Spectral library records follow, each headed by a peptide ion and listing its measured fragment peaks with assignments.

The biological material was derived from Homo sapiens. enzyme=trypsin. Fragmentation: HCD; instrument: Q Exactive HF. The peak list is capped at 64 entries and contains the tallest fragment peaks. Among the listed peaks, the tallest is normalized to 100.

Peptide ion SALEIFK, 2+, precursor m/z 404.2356
120.081;29%(imm. F) 129.102;47%(y1-H2O) 129.107;5% 130.086;15%(y1-NH3) 131.082;100%(a2) 132.757;3%
133.398;3% 136.076;9% 136.307;3% 140.606;4% 147.113;29%(y1) 157.134;8%(AL-CO internal)
159.076;36%(b2) 160.043;53% 166.086;4% 173.129;4% 176.071;7% 185.129;4%(AL internal)
187.145;6% 197.128;5% 202.074;5% 202.108;5% 203.082;16% 206.134;62%
215.140;20%(LE-CO internal) 217.064;9% 233.165;7% 243.134;42%(LE internal) 257.130;3% 263.146;10%
272.160;5%(b3) 273.123;6% 276.171;9%(y2-H2O) 277.155;3%(y2-NH3) 294.181;43%(y2) 302.125;5%
303.052;17% 314.171;5%(ALE internal) 331.201;6% 334.153;4% 335.105;4% 356.218;10%(LEI internal)
407.264;22%(y3) 407.346;4% 407.455;4% 411.942;4% 416.188;4% 456.089;6%
500.673;3% 518.296;5%(y4-H2O) 536.307;19%(y4) 578.514;4% 597.376;4% 649.392;24%(y5)
683.673;4% 720.429;5%(y6) 801.472;4%
How sure: 0.99

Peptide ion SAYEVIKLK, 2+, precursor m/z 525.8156
120.081;3% 122.060;3% 129.102;46%(y1-H2O) 130.086;7%(y1-NH3) 131.082;40%(a2) 131.087;2%
136.076;100%(imm. Y) 140.071;6% 147.044;2% 147.113;10%(y1) 158.081;3% 159.077;16%(b2)
160.043;3% 162.038;2% 176.092;2% 185.165;3% 197.165;3% 201.124;4%(EV-CO internal)
202.086;2% 206.014;17% 207.113;8%(AY-CO internal) 217.065;3% 221.125;2% 226.155;2%
229.119;5%(EV internal) 235.108;3%(AY internal) 241.032;1% 242.186;17%(y2-H2O) 246.119;3% 260.197;10%(y2)
263.146;25% 265.118;15%(YE-CO internal) 265.150;2% 270.181;2% 277.119;2% 293.113;23%(YE internal)
303.052;4% 304.128;2%(b3-H2O) 321.150;2% 322.139;5%(b3) 341.254;2%(VIK internal) 342.202;4%(EVI internal)
355.271;2%(IKL internal) 370.282;3%(y3-H2O) 383.265;2% 388.292;14%(y3) 392.182;11%(YEV internal) 423.188;1%(a4)
433.171;2%(b4-H2O) 436.327;2% 451.183;3%(b4) 454.339;5%(VIKL internal) 470.299;2%(EVIK internal) 483.365;2%(y4-H2O)
501.376;10%(y4) 505.265;2%(YEVI internal) 538.229;2% 565.371;3% 583.381;5% 600.444;16%(y5)
711.478;4%(y6-H2O) 729.487;19%(y6) 746.445;4% 892.551;11%(y7)
How sure: 0.99

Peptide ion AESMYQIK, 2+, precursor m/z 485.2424
120.081;29% 126.055;6% 128.071;6% 129.066;8% 129.102;59%(y1-H2O) 130.050;6%
130.086;12%(y1-NH3) 136.076;48%(imm. Y) 138.055;5% 143.082;15% 143.118;35% 147.113;22%(y1)
155.081;49% 156.077;5% 160.043;13% 169.134;9% 171.113;10% 173.092;100%(a2)
173.129;6% 175.119;15% 176.092;10% 179.082;7% 181.097;15% 187.145;27%
191.085;11% 197.127;6% 200.104;5% 201.087;37%(b2) 201.123;7% 202.107;8%
203.082;5% 206.720;64% 215.139;6% 217.065;7% 219.080;15% 225.099;6%
226.118;5% 226.155;6% 232.477;5% 244.130;5% 253.093;11% 260.197;24%(y2)
263.146;28% 270.108;6%(b3-H2O) 275.105;5% 285.135;5% 288.119;7%(b3) 288.203;5%
292.129;37% 303.056;15% 370.246;17%(y3-H2O) 371.229;13%(y3-NH3) 382.144;9%(SMY internal) 388.257;11%(y3)
399.172;12% 423.170;8%(MYQ internal) 475.305;7% 496.253;5% 510.203;12%(SMYQ internal) 551.319;24%(y4)
682.359;7%(y5) 696.317;8% 716.384;12% 769.391;37%(y6)
How sure: 0.99

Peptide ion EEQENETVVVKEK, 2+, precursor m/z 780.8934
126.055;13% 129.103;100%(y1-H2O) 129.686;11% 130.087;17%(y1-NH3) 138.828;12% 145.470;13%
147.113;42%(y1) 148.151;12% 168.066;19% 170.089;12% 204.087;21% 215.957;14%
231.098;27%(a2) 240.098;22%(EQ-H2O internal) 240.135;16% 241.082;56%(b2-H2O) 258.108;38%(EQ internal) 258.145;22%(y2-H2O)
259.092;23%(b2) 268.409;11% 274.092;13% 276.156;39%(y2) 299.465;12% 303.052;86%
319.852;13% 334.860;13% 369.141;64%(b3-H2O) 387.151;25%(b3) 398.204;27% 404.250;73%(y3)
408.099;16% 427.898;12% 498.180;14%(b4-H2O) 503.319;58%(y4) 602.389;65%(y5) 682.771;14%
701.455;16%(y6) 709.427;32% 802.504;39%(y7) 825.287;16% 850.772;15% 931.544;27%(y8)
1045.594;67%(y9) 1174.630;44%(y10) 1273.788;15%
How sure: 0.99

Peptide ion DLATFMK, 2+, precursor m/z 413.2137
120.081;23%(imm. F) 122.018;4% 128.082;100% 129.102;16%(y1-H2O) 130.086;10%(y1-NH3) 133.086;6%
138.091;5% 141.102;6% 146.042;4% 147.113;16%(y1) 156.102;8% 160.043;29%
176.071;6% 176.092;6% 183.113;10% 188.070;8% 194.950;4% 201.123;95%(a2)
203.082;5% 217.065;6% 220.043;6% 227.418;4% 229.119;15%(b2) 233.070;7%
260.143;5%(y2-H2O) 263.146;17% 278.153;15%(y2) 302.150;16%(ATF-H2O internal) 303.052;32% 320.160;8%(ATF internal)
343.179;5% 406.841;4% 406.890;5% 406.931;5% 406.962;9% 425.221;7%(y3)
477.796;5% 526.269;9%(y4) 579.298;7%(y5-H2O) 597.254;7% 597.306;26%(y5) 664.172;4%
708.947;9% 825.773;4%
How sure: 0.99

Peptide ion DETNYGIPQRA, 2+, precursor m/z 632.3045
120.081;12% 129.102;52% 130.050;4% 130.087;4% 133.061;3% 136.076;49%(imm. Y)
147.077;4% 174.113;4% 175.119;6% 176.093;3% 181.061;6% 183.150;5%
190.054;3% 198.088;5%(TN-H2O internal) 199.072;5% 199.108;3% 201.087;3% 203.103;4%
216.098;11%(TN internal) 217.082;22%(a2) 226.119;6%(PQ internal) 226.156;6% 227.103;3% 230.078;3%
233.092;6% 240.134;5% 243.134;3% 244.093;8% 245.077;25%(b2) 251.103;6%
260.197;4% 263.146;4% 278.114;6%(NY internal) 279.098;8% 303.044;16% 328.114;5%(b3-H2O)
346.125;6%(b3) 376.194;6% 382.220;5%(PQR internal) 393.142;3% 400.230;7% 419.157;4%
442.157;5%(b4-H2O) 454.242;12%(y4-NH3) 471.268;100%(y4) 584.352;7%(y5) 596.279;27% 623.230;6%(b5)
641.374;47%(y6) 645.217;4% 663.229;4%(b6-NH3) 710.915;4% 743.347;23% 804.437;23%(y7)
830.327;5% 872.391;7% 918.476;10%(y8) 933.376;6% 961.363;9% 986.437;10%
1002.501;3%(y9-NH3) 1006.490;3% 1019.524;7%(y9) 1101.460;8%
How sure: 0.99